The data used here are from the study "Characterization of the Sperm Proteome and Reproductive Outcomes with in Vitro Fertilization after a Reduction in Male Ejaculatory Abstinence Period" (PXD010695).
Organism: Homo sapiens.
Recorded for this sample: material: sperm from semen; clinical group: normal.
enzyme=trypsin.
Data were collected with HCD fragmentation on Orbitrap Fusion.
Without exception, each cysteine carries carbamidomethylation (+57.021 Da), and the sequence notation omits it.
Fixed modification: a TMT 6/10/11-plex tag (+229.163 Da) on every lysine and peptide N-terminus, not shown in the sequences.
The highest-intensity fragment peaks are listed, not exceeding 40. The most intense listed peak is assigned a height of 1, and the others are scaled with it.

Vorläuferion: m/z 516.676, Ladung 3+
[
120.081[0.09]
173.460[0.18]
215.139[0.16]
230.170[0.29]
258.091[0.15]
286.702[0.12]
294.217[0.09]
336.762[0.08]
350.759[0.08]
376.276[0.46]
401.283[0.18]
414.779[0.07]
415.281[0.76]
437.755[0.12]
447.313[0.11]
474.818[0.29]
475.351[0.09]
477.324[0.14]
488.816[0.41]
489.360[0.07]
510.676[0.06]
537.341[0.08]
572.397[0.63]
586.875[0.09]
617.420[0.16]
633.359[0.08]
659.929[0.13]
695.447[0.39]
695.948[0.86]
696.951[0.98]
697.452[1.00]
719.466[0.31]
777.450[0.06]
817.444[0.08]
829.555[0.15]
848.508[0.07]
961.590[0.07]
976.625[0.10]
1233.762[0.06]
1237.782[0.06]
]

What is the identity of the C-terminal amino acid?
Lysine (K).

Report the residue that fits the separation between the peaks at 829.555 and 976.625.
Subtraction gives 147.070, which matches the residue mass of phenylalanine (F) (147.068).

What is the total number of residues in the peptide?
It has 7 residues.

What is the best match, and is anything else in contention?
1) KLEFPVK [near certain]

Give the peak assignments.
120.081 → immonium F
230.170 → tag ion
286.702 → y3²⁺
294.217 → b1²⁺
350.759 → b2²⁺
376.276 → y1
415.281 → b3²⁺
488.816 → b4²⁺
510.676 → p-H2O³⁺
537.341 → b5²⁺
572.397 → y3
586.875 → b6²⁺
719.466 → y4
829.555 → b3
848.508 → y5
961.590 → y6
976.625 → b4

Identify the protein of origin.
Isoform 2 of Serine/threonine-protein phosphatase 2A 65 kDa regulatory subunit A beta isoform (PPP2R1B, P30154-2), residues 604 to 610; it is shared, with other genes numbering 1.

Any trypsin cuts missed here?
Missed cleavages: 1; C-terminal to K1.

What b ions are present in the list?
b1, b2, b3, b4, b5 and b6.